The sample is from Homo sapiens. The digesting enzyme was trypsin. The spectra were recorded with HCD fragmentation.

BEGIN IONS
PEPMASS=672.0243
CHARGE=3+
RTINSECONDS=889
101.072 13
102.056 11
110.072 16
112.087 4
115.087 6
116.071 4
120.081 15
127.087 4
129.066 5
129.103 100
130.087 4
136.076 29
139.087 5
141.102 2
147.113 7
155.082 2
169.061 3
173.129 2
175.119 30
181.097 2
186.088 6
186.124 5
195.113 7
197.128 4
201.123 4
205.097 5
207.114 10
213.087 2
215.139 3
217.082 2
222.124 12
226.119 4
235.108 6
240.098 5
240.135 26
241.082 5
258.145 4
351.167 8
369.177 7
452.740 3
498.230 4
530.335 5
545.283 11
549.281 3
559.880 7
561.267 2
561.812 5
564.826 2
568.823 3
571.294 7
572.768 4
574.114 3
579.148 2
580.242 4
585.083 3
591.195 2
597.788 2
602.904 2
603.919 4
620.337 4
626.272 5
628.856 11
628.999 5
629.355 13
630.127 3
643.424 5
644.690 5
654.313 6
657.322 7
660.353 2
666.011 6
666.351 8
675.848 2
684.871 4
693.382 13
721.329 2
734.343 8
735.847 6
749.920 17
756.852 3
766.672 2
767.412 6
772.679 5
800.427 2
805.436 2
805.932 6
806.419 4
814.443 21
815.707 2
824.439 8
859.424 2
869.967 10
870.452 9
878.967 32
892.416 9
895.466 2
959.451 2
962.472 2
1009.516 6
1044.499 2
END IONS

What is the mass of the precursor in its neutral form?
A neutral mass of 2013.051 Da follows from (m/z − 1.00728) × 3.

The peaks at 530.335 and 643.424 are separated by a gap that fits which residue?
It works out to 113.089, which fits leucine or isoleucine (L/I) (residue mass 113.084).

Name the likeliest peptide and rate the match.
EKEELEQREAELQKVR, 0.99

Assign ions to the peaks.
175.119	y1
530.335	y4
643.424	y5
564.826	y9++
628.856	y10++
693.382	y11++
749.920	y12++
814.443	y13++
878.967	y14++
258.145	b2
620.337	y10-NH3++
684.871	y11-NH3++
805.436	y13-H2O++
805.932	y13-NH3++
869.967	y14-H2O++
870.452	y14-NH3++
240.135	b2-H2O
369.177	b3-H2O
734.343	b12-NH3++
102.056	a1
666.011	prec-H2O+++
666.351	prec-NH3+++
101.072	Q immonium
112.087	R-NH3 immonium
629.355	y10++ M+1

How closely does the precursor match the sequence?
Using the theoretical m/z of 672.0236, one obtains an error of +1.0 ppm.

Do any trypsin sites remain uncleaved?
3, located after K2, R8 and K14.

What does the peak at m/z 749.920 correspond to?
For m/z 749.920, the assignment is y12++: the last 12 residues (LEQREAELQKVR), charge 2+.